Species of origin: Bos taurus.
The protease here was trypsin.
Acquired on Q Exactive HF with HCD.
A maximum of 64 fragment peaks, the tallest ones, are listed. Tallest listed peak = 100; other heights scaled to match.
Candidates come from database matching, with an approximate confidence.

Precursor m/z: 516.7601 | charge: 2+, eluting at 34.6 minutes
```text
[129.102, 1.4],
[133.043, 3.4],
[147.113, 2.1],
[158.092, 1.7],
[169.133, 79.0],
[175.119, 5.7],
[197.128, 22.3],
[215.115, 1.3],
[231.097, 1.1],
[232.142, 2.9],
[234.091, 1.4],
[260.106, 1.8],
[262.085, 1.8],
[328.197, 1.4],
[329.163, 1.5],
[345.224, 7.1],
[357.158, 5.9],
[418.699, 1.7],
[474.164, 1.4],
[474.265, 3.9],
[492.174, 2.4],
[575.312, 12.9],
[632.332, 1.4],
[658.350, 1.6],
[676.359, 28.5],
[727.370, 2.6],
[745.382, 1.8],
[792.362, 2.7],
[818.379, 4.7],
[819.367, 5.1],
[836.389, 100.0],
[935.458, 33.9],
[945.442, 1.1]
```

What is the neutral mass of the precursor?
A neutral mass of 1031.506 Da follows from (m/z − 1.00728) × 2.

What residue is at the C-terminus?
Residue: arginine (R).

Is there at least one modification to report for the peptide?
Yes, this peptide carries carbamidomethylation on C3.

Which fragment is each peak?
133.043 [immonium C(cam)], 158.092 [y_1-17], 169.133 [a_2], 175.119 [y_1], 197.128 [b_2], 215.115 [y_2-17], 231.097 [internal TE], 232.142 [y_2], 234.091 [internal C(+57.02)T-28], 260.106 [internal VC(+57.02)], 262.085 [internal C(+57.02)T], 328.197 [y_3-17], 329.163 [a_3], 345.224 [y_3], 357.158 [b_3], 418.699 [y_7^2+], 474.265 [y_4], 492.174 [internal C(+57.02)TTE], 575.312 [y_5], 658.350 [y_6-18], 676.359 [y_6], 818.379 [y_7-18], 819.367 [y_7-17], 836.389 [y_7], 935.458 [y_8]

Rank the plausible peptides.
PVC(+57.02)TTELGR (confidence 0.99)

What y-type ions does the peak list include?
y1, y2, y3, y4, y5, y6, y7 and y8.

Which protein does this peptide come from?
Peroxiredoxin-6 (PRDX6, O77834), residues 45 to 53.

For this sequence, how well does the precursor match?
Calculated m/z 516.7608 implies an error of -1.3 ppm.